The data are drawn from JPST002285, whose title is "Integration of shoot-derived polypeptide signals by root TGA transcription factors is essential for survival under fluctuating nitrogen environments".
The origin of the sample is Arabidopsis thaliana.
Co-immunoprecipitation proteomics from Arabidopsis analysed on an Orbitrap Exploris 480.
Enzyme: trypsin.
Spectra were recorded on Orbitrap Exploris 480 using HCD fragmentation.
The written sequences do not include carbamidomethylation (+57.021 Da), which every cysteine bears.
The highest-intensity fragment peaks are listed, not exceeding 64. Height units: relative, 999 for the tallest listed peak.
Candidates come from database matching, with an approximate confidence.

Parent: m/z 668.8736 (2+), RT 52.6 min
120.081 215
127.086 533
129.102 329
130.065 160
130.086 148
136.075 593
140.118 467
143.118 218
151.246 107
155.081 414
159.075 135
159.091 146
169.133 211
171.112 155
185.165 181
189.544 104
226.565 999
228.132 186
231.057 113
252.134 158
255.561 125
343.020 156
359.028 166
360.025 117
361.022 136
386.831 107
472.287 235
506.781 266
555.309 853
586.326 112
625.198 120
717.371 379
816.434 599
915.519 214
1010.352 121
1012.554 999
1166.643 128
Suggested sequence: VAGPPVVMNPISR
Confidence: 99%
Elemental formula: C59H101N17O16S | Calculated monoisotopic mass: 1335.7333 Da | Precursor mass error: -0.5 ppm | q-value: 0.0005 | Measured neutral mass: 1335.733 Da
What each peak is:
120.081 215 ?
127.086 533 int. GP-CO
129.102 329 ?
130.065 160 ?
130.086 148 ?
136.075 593 ?
140.118 467 ?
143.118 218 a2
151.246 107 ?
155.081 414 int. GP
159.075 135 ?
159.091 146 ?
169.133 211 ?
171.112 155 b2
185.165 181 ?
189.544 104 ?
226.565 999 ?
228.132 186 b3
231.057 113 ?
252.134 158 int. GPP
255.561 125 ?
343.020 156 ?
359.028 166 ?
360.025 117 ?
361.022 136 ?
386.831 107 ?
472.287 235 y4
506.781 266 y9²⁺
555.309 853 y10²⁺
586.326 112 y5
625.198 120 ?
717.371 379 y6
816.434 599 y7
915.519 214 y8
1010.352 121 ?
1012.554 999 y9
1166.643 128 y11